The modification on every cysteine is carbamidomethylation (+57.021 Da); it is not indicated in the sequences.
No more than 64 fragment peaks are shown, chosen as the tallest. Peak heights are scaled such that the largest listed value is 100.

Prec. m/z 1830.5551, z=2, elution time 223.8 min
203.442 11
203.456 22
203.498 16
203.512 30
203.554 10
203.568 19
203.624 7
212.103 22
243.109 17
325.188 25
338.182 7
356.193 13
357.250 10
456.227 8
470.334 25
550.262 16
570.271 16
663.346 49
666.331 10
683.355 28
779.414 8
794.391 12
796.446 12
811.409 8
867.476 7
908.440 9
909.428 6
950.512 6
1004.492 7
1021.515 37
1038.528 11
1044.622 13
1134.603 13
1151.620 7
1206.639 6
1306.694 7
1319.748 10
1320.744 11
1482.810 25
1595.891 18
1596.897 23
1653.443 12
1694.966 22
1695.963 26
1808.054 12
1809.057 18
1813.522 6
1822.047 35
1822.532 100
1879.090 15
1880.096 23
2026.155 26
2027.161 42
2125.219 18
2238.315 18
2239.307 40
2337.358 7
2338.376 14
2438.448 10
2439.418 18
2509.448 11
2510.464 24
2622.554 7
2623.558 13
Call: QNLPNLMNLLATVLVFAIVIYFQGFRVDLPIK, probability 0.99
Chemical formula: C175H279N41O42S; Calculated mass: 3659.0677 Da; Cleavages seen: 19 of 31; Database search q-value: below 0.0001; Protein: Transport protein Sec61 alpha subunit (733068, Q19AA9); Protein's organism: Bombyx mori; Order taken from the database: Q1-N2, P4-M7, N8-L9, F22-Q23, G24-D28, P30-K32
Identified fragments:
357.250	y3 +PIK
470.334	y4 +L
1044.622	y9
1319.748	y11 +FQ
1482.810	y12 +Y
1595.891	y13 +I
1694.966	y14 +V
1808.054	y15 +I
1879.090	y16 +A
2026.155	y17 +F
2125.219	y18 +V
2238.315	y19 +L
2337.358	y20 +V
2438.448	y21 +T
2509.448	y22 +A
2622.554	y23 +L
243.109	b2 +QN
356.193	b3 +L
811.409	b7
1038.528	b9 +NL
1151.620	b10 +L
338.182	b3-H2O
550.262	b5-NH3
663.346	b6-NH3
794.391	b7-NH3
908.440	b8-NH3
1021.515	b9-NH3
1134.603	b10-NH3
1306.694	b12-NH3
1822.047	prec-NH3^2+
212.103	PN internal
325.188	NLP internal
456.227	PNLM internal
570.271	PNLMN internal
683.355	PNLMNL internal
1320.744	y11 isotope
1596.897	y13 isotope
1695.963	y14 isotope
1809.057	y15 isotope
1880.096	y16 isotope
2027.161	y17 isotope
2239.307	y19 isotope
2338.376	y20 isotope
2510.464	y22 isotope
2623.558	y23 isotope

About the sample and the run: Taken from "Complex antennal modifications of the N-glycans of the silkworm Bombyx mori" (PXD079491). The sample comes from Bombyx mori. Sample conditions: extract: HILIC glycopeptide enrichment, trypsin in-solution digest. The protease here was trypsin. Instrument: Q Exactive HF; fragmentation: HCD.